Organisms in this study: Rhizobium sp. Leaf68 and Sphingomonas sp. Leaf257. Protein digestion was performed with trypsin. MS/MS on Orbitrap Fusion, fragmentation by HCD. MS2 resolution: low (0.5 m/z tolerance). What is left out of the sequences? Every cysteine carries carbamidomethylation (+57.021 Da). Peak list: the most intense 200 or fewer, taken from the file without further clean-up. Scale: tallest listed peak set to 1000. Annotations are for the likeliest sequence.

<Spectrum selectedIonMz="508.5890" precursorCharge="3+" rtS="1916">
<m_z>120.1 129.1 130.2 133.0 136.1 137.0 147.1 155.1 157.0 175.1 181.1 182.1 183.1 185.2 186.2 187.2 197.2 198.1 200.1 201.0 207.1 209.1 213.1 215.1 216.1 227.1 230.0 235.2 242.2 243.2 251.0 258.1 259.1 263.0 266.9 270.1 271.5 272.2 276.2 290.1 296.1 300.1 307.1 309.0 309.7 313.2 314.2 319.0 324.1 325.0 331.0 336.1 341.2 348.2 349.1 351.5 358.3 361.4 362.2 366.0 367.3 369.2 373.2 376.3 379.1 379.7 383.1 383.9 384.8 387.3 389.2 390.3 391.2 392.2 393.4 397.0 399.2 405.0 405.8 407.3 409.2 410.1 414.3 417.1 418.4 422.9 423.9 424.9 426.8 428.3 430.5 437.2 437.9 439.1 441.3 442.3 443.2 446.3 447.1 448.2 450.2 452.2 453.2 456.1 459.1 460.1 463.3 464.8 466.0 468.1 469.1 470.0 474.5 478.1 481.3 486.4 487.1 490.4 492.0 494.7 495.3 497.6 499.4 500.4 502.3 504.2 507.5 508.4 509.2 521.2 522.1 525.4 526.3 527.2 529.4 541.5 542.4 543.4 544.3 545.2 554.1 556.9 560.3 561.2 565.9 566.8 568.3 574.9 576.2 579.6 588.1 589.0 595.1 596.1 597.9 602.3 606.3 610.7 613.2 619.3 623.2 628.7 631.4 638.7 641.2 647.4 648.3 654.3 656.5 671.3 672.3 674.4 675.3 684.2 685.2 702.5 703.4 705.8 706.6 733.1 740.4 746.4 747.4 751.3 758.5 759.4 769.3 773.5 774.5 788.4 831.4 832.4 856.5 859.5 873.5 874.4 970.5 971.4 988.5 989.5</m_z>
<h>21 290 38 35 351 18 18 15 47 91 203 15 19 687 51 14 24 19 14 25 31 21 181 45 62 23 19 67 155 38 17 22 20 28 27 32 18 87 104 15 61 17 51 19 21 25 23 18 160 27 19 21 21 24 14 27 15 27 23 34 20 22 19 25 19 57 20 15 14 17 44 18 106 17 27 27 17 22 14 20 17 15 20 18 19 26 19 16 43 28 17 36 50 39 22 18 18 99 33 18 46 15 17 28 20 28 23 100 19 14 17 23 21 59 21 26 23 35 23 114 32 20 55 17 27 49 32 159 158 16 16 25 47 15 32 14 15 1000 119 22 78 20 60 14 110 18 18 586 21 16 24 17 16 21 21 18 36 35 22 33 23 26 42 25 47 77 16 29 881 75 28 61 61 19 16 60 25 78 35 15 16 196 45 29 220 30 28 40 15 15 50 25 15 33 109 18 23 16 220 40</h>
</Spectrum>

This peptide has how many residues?
13 amino acid residues.

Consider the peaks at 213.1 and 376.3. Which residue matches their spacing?
The peaks are 163.2 apart, matching tyrosine (Y) with residue mass 163.1.

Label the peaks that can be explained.
136.1 immonium Y, 175.1 y1, 185.2 a2, 213.1 b2, 272.2 y5^2, 276.2 y2, 376.3 b3, 389.2 y3, 446.3 y4, 447.1 y4 isotope, 494.7 y9^2, 543.4 y5, 544.3 y5 isotope, 565.9 y10-18^2, 574.9 y10^2, 656.5 y11^2, 758.5 y7, 759.4 y7 isotope, 873.5 y8, 874.4 y8 isotope, 988.5 y9, 989.5 y9 isotope

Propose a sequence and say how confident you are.
LVYCDDSKPGITR - 99%

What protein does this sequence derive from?
DNA topoisomerase (HKX05_08135, A0A7Y7UQU8, Sphingomonas sanguinis), residues 5 to 17; number of other genes with the same peptide: 4.

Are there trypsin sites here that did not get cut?
Missed cleavages: none.

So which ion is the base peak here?
Ion y5 is the peak at m/z 543.4: the last 5 residues (PGITR), charge 1+.

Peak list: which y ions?
y1, y2, y3, y4, y5, y7, y8, y9, y10 and y11.